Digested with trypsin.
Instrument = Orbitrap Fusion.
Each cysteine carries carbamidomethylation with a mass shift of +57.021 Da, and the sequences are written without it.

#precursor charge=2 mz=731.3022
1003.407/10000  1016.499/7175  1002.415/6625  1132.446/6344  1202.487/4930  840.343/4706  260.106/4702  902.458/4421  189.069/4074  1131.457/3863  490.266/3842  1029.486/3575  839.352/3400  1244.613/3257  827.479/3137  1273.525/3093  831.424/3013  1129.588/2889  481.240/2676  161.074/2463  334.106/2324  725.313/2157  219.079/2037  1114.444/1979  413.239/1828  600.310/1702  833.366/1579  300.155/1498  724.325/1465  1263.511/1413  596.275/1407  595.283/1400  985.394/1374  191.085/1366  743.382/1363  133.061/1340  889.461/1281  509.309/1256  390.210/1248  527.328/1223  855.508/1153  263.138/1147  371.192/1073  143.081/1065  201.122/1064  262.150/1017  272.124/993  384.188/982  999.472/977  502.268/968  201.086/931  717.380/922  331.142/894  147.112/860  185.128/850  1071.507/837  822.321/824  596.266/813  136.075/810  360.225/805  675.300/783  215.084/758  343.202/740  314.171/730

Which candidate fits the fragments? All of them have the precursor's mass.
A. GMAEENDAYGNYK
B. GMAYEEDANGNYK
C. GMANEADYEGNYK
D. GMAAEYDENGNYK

Candidate D, GMAAEYDENGNYK. b and y ion matches: 6 for A, 7 for B, 6 for C and 12 for D.

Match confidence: 0.99
Assignments:
ion	m/z
y8	1002.415
y10	1202.487
b3	260.106
b2	189.069
y9	1131.457
y7	839.352
y11	1273.525
y4	481.240
a2	161.074
y6	724.325
y5	595.283
y8-17	985.394
int AAE	272.124
b4	331.142
y1	147.112
y7-17	822.321
imm. Y	136.075